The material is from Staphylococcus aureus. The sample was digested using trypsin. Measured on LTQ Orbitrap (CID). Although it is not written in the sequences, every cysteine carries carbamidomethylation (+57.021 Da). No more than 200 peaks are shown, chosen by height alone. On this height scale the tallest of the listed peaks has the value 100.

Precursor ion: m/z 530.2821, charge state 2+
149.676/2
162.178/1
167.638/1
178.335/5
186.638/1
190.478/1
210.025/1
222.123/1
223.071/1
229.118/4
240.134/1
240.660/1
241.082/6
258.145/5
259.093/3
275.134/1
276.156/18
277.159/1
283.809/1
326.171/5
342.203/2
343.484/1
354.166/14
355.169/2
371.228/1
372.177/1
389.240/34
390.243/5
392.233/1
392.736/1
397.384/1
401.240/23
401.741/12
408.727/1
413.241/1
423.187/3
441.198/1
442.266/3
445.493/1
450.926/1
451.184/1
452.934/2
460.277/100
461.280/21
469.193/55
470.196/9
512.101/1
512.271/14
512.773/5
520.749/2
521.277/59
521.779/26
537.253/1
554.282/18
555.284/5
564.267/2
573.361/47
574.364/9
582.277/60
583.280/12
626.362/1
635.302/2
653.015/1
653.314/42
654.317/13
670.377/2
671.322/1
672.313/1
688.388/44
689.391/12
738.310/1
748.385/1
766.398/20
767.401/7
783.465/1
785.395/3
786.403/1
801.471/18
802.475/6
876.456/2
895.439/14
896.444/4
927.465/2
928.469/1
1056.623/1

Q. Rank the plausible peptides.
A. EELDLALEK, probability 0.99

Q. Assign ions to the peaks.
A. y4 at 460.277, b5-H2O at 582.277, precursor-H2O(2+) at 521.277, b4-H2O at 469.193, y5 at 573.361, y6 at 688.388, b6-H2O at 653.314, y3 at 389.240, precursor-H2O(2+) isotope at 521.779, y7(2+) at 401.240, y4 isotope at 461.280, b7-H2O at 766.398, y7 at 801.471, y2 at 276.156, b8-H2O at 895.439, b3-H2O at 354.166, b6-H2O isotope at 654.317, y6 isotope at 689.391, b5-H2O isotope at 583.280, y7(2+) isotope at 401.741, y5 isotope at 574.364, b4-H2O isotope at 470.196, b7-H2O isotope at 767.401, y7 isotope at 802.475, b2-H2O at 241.082, y2-H2O at 258.145, y3 isotope at 390.243, b8-H2O isotope at 896.444, internal LD at 229.118, y4-H2O at 442.266, b2 at 259.093, internal LDL at 342.203, y6-H2O at 670.377, b3-H2O isotope at 355.169, y7-H2O(2+) at 392.233, y7-H2O at 783.465, y3-H2O at 371.228, y2 isotope at 277.159, b3 at 372.177, b6 at 671.322, internal LDLA at 413.241

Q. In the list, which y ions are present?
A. y2, y3, y4, y5, y6 and y7.